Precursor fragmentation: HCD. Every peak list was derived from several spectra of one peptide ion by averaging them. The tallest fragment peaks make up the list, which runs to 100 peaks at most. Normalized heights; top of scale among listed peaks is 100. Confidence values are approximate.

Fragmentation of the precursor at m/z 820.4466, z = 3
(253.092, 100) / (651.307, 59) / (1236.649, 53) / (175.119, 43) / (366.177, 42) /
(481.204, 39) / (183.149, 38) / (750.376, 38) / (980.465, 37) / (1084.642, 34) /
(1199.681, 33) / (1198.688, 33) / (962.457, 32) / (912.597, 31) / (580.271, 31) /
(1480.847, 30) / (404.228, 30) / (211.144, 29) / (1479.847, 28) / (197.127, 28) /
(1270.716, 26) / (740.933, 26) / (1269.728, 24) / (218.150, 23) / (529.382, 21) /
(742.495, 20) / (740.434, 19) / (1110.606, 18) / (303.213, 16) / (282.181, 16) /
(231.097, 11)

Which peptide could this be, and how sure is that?
DHLDVAVTEPLANGDGLNVLIKR, probability 0.99

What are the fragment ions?
y1 (175.119); int. PL-CO (183.149); int. PL (211.144); int. TE (231.097); b2 (253.092); int. PLA (282.181); y2 (303.213); b3 (366.177); b4 (481.204); y4 (529.382); b5 (580.271); b6 (651.307); y14(2+) (740.434); y14(2+) M+1 (740.933); y6 (742.495); b7 (750.376); y8 (912.597); b9-H2O (962.457); b9 (980.465); y10 (1084.642); y11 (1198.688); y11 M+1 (1199.681); y12 (1269.728); y12 M+1 (1270.716)

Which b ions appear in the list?
b2, b3, b4, b5, b6, b7 and b9.